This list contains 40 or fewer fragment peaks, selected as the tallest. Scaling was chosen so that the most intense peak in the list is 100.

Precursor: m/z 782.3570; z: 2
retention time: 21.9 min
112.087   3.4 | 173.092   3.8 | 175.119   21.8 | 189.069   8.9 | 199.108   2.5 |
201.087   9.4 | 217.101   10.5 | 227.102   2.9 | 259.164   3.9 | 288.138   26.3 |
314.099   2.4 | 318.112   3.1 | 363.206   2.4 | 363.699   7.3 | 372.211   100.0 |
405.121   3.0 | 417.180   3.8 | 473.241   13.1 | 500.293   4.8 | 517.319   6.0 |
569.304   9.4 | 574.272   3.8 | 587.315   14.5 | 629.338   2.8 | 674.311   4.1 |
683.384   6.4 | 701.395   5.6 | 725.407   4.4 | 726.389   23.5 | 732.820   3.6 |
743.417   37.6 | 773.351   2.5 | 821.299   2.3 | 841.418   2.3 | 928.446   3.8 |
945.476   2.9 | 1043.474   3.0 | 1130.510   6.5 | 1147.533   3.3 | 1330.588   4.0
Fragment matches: nothing assigned
Best hit: unidentified

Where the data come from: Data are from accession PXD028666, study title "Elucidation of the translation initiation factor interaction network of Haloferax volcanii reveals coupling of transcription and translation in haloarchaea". The material is from Haloferax volcanii. Experimental condition: material: cytoplasmic extract, nickel affinity eluate; extract: His6-tag co-affinity isolation, tryptic digest. Protease: trypsin. Fragment spectra were generated by HCD and measured on LTQ Orbitrap Velos.